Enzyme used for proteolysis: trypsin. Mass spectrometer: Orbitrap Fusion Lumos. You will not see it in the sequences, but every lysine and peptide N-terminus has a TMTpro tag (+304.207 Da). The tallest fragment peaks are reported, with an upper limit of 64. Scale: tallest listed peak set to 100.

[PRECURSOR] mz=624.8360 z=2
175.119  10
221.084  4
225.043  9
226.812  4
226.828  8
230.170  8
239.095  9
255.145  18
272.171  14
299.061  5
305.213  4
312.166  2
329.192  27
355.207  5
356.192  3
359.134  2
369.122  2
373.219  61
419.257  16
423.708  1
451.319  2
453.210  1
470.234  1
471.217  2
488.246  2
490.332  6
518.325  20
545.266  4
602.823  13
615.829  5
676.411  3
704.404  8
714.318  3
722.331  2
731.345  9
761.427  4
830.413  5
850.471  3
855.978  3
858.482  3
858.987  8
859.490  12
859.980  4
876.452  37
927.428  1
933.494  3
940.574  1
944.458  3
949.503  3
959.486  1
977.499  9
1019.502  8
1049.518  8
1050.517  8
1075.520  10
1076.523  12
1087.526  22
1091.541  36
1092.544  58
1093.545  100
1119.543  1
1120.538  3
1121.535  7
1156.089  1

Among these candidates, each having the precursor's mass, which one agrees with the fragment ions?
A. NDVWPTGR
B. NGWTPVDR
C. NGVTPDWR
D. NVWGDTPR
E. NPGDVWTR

It's D: NVWGDTPR.

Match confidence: 0.99
Interpreted peaks: y1+ 175.119, y2-NH3+ 255.145, y2+ 272.171, cleaved tag 305.213, y3-H2O+ 355.207, y3-NH3+ 356.192, WGD internal 359.134, y3+ 373.219, b1+ 419.257, y4-H2O+ 470.234, y4-NH3+ 471.217, y4+ 488.246, a2+ 490.332, b2+ 518.325, y5+ 545.266, precursor-H2O++ 615.829, a3+ 676.411, b3+ 704.404, y6-NH3+ 714.318, y6+ 731.345, b4+ 761.427, y7+ 830.413, b5+ 876.452, a6+ 949.503, b6-H2O+ 959.486, b6+ 977.499